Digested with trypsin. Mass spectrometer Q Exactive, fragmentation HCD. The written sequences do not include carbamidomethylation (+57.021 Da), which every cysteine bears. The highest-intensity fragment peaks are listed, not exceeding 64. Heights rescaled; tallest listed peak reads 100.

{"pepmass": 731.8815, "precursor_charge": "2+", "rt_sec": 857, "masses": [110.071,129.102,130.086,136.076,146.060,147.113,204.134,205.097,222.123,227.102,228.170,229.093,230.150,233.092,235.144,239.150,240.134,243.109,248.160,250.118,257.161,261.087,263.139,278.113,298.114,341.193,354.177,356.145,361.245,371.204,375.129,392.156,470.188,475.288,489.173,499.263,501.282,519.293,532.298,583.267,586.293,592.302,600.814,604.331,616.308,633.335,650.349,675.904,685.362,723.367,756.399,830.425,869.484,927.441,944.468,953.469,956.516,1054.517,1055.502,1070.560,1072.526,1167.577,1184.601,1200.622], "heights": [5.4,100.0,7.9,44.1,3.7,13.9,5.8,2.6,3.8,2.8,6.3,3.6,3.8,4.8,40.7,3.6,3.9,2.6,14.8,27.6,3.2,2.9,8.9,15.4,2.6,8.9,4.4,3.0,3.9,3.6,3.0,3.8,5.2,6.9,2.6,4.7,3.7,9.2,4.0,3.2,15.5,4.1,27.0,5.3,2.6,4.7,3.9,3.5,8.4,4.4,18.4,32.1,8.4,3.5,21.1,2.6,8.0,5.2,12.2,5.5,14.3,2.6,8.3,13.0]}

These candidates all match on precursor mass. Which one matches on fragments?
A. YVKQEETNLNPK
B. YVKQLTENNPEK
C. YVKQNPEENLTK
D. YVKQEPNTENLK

Option C: YVKQNPEENLTK.

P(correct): 99%
What each peak is: 129.102: y1-H2O, 130.086: y1-NH3, 136.076: immonium Y, 147.113: y1, 227.102: internal-PE, 228.170: internal-VK, 230.150: y2-H2O, 235.144: a2, 243.109: internal-QN, 248.160: y2, 257.161: internal-KQ, 263.139: b2, 356.145: internal-PEE, 361.245: y3, 371.204: internal-KQN, 470.188: internal-NPEE, 475.288: y4, 501.282: b4-H2O, 519.293: b4, 592.302: y10-NH3++, 600.814: y10++, 604.331: y5, 616.308: b5-NH3, 633.335: b5, 650.349: y11++, 723.367: precursor-NH3++, 830.425: y7, 927.441: y8-NH3, 944.468: y8, 1054.517: y9-H2O, 1055.502: y9-NH3, 1072.526: y9, 1200.622: y10